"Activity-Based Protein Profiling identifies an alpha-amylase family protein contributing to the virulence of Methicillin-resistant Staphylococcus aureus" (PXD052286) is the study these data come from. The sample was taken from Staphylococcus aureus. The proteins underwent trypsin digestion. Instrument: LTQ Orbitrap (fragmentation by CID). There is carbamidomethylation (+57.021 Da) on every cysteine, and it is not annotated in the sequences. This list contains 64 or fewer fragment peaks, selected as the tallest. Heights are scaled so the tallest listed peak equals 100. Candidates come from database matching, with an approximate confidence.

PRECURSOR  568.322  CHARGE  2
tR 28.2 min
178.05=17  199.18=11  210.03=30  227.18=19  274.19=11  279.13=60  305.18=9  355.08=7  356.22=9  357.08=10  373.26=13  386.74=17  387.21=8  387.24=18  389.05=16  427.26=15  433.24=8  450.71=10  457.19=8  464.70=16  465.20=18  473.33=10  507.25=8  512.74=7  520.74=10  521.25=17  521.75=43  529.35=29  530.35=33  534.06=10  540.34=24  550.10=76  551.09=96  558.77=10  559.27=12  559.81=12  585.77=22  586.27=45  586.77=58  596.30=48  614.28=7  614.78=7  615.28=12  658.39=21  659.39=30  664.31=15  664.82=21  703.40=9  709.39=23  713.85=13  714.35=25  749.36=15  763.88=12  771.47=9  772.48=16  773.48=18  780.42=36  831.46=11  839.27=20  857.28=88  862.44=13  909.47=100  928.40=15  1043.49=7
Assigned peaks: 909.47 -> y8; 596.30 -> y5; 780.42 -> y7; 540.34 -> b5; 709.39 -> y6; 227.18 -> b2; 427.26 -> b4; 559.81 -> precursor-NH3^2; 199.18 -> a2; 831.46 -> b7; 356.22 -> b3; 305.18 -> y3; 703.40 -> b6; 433.24 -> y4
Candidates:
  ILEAIYQSAK, probability 99%
PTMs: none; Elemental formula: C52H86N12O16; Explained intensity: 23%; Cleavages seen: 6 of 9; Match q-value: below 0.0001; Measured neutral mass: 1134.629 Da; Residues whose order the peaks leave open: S8-K10